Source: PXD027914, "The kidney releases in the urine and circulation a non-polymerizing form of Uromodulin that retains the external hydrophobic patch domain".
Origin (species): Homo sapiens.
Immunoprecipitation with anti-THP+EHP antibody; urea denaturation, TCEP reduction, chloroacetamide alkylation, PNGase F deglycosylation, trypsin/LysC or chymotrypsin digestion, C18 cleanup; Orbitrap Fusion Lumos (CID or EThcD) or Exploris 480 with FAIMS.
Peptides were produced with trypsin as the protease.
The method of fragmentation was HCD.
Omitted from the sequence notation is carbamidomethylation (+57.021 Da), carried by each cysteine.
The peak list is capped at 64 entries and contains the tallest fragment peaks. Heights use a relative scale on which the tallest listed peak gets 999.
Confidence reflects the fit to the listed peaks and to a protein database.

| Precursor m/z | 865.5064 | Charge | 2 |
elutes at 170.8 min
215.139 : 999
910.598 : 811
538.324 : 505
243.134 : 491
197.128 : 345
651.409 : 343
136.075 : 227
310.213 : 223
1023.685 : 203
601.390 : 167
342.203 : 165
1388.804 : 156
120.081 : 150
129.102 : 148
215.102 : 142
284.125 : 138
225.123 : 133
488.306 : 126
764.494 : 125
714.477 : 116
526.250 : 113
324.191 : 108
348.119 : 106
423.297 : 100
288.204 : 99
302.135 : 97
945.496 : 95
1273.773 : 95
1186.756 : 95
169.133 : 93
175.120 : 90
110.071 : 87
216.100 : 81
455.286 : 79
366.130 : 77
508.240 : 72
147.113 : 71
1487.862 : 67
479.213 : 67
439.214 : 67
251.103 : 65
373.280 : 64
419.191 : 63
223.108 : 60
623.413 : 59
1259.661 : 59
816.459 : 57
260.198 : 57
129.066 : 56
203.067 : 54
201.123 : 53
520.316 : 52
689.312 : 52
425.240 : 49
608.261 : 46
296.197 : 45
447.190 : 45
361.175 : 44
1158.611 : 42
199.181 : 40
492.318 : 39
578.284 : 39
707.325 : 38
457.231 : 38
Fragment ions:
| m/z | ion |
|---|---|
| 147.113 | y1 |
| 260.198 | y2 |
| 373.280 | y3 |
| 488.306 | y4 |
| 601.390 | y5 |
| 714.477 | y6 |
| 910.598 | y8 |
| 1023.685 | y9 |
| 1186.756 | y10 |
| 1273.773 | y11 |
| 1388.804 | y12 |
| 1487.862 | y13 |
| 243.134 | b2 |
| 342.203 | b3 |
| 457.231 | b4 |
| 707.325 | b6 |
| 129.102 | y1-H2O |
| 225.123 | b2-H2O |
| 324.191 | b3-H2O |
| 439.214 | b4-H2O |
| 526.250 | b5-H2O |
| 689.312 | b6-H2O |
| 215.139 | a2 |
| 169.133 | int PV-CO |
| 197.128 | int PV |
| 203.067 | int DS |
| 215.102 | int VD |
| 284.125 | int VDS-H2O |
| 302.135 | int VDS |
| 310.213 | int LPV |
| 348.119 | int DSY-H2O |
| 366.130 | int DSY |
| 423.297 | int LPVI |
| 455.286 | int ILDI |
| 479.213 | int DSYL |
| 538.324 | int PVILD |
| 651.409 | int PVILDI |
| 136.075 | imm Y |
Top hit: EIVDSYLPVILDIIK
Certainty: 0.99
Modifications: none
Formula: C82H136N16O24
Monoisotopic mass: 1728.9913 Da
Cleavages seen: 12 of 14
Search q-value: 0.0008
Precursor neutral mass: 1728.998 Da
Order not fixed by the main ion series: E1-I2, P8-V9
Likely also present: YSSQLSQVQSLITNVESQLAEIR, 3+, precursor 865.13. Ions: y1 175.120, b2 251.103, y2 288.204, y7 816.459, y8 945.496, y10 1158.611, y11 1259.661